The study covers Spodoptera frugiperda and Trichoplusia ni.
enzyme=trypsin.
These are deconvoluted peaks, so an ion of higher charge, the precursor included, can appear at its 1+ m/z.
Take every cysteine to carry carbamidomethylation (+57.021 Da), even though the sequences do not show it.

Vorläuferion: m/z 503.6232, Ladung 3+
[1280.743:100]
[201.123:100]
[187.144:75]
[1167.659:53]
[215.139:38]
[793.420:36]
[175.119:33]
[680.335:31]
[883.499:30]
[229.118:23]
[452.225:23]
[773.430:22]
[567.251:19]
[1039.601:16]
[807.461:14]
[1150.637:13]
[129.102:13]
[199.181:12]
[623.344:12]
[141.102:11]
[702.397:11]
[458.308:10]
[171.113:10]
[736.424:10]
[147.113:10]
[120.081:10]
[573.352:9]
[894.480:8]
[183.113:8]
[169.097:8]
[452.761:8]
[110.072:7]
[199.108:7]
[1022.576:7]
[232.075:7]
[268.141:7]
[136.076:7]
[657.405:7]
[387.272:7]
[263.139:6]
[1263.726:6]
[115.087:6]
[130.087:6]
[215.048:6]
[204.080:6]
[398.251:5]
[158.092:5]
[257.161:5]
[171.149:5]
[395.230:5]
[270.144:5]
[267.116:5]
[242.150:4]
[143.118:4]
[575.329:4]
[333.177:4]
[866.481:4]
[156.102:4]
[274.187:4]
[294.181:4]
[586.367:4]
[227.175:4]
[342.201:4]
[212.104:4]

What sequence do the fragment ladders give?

Precursor neutral mass is 1507.848 Da (m/z 503.6232, charge state 3+).

The y series goes from the C-terminus, and its starting value is water plus a proton (19.018):
y1 175.119: +156.101 = R
y2 274.187: +99.068 = V
y3 387.272: +113.085 = L/I
y4 458.308: +71.036 = A
y5 586.367: +128.059 = Q
y6 657.405: +71.038 = A
y8 883.499: +226.094 = possibly E + P
y9 1039.601: +156.102 = R
y10 1167.659: +128.058 = Q
y11 1280.743: +113.084 = L/I
MH+ - last y ion: 228.11 = possibly D + L/I, or E + V, or M + P

Here is the b series, read from the N-terminus and starting from a proton (1.007):
b2 229.118: +228.111 = possibly D + L/I, or E + V, or M + P
b3 342.201: +113.083 = L/I

Partial sequence: <228.111>LQR<226.094>AQALVR. L = Leu or Ile.

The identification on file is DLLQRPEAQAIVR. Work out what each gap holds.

Gap 228.111 -> DL (228.111)
Gap 226.094 -> PE (226.095)
The whole peptide comes to 1507.847 Da, against 1507.848 measured.

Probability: 0.99
Annotation: [(158.092, "y1-NH3"), (175.119, "y1"), (199.181, "internal-LL-CO"), (201.123, "a2"), (227.175, "internal-LL"), (229.118, "b2"), (242.150, "internal-LQ"), (257.161, "y2-NH3"), (274.187, "y2"), (342.201, "b3"), (387.272, "y3"), (398.251, "internal-LQR"), (458.308, "y4"), (575.329, "y10-H2O++"), (586.367, "y5"), (657.405, "y6"), (866.481, "y8-NH3"), (883.499, "y8"), (1022.576, "y9-NH3"), (1039.601, "y9"), (1150.637, "y10-NH3"), (1167.659, "y10"), (1263.726, "y11-NH3"), (1280.743, "y11")]